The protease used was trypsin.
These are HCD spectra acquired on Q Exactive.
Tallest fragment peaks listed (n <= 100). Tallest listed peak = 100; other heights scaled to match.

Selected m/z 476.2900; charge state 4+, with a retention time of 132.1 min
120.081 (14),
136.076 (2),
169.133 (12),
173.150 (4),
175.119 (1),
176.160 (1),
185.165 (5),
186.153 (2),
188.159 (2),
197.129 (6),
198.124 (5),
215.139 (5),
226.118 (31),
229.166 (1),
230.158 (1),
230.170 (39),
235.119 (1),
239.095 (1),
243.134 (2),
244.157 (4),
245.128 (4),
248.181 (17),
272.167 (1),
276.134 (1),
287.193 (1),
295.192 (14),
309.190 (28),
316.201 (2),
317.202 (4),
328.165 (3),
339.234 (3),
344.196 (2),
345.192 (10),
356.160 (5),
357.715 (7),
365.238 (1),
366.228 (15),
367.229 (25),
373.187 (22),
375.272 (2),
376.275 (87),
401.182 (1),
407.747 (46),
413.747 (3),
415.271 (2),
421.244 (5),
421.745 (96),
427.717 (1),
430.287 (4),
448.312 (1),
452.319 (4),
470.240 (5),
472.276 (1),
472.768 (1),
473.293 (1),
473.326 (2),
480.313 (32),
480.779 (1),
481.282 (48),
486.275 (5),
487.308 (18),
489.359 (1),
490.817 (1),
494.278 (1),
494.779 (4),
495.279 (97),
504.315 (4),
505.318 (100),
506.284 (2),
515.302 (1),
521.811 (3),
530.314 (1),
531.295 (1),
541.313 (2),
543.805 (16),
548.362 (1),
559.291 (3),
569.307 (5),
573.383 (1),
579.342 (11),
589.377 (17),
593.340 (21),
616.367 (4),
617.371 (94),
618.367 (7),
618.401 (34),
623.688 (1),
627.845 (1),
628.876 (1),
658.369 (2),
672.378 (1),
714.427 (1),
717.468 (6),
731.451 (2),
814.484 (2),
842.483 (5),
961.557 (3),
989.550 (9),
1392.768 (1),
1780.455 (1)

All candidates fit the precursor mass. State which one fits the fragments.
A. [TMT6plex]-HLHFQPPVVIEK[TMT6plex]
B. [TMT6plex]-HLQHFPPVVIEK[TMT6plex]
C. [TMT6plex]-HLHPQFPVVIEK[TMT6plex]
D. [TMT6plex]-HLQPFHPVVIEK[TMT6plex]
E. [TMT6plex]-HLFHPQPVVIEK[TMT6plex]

C, that is, [TMT6plex]-HLHPQFPVVIEK[TMT6plex].

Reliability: confident
Interpreted peaks:
immonium F	120.081
int PV-CO	169.133
int PV	197.129
int PQ-CO	198.124
int IE-CO	215.139
int PQ	226.118
intact tag	230.170
int HP	235.119
int IE	243.134
y2-H2O 2+	244.157
int FP	245.128
int QF	276.134
b3 2+	309.190
a1	339.234
int FPV	344.196
b4 2+	357.715
b1	367.229
int PQF	373.187
y1	376.275
b5 2+	421.745
a2	452.319
int PQFP	470.240
b2	480.313
b6-H2O 2+	486.275
y2-H2O	487.308
b6 2+	495.279
y2	505.318
b7 2+	543.805
int PQFPV	569.307
a3	589.377
b8 2+	593.340
b3	617.371
y3	618.401
b4	714.427
y4	717.468
a5	814.484
b5	842.483
a6	961.557
b6	989.550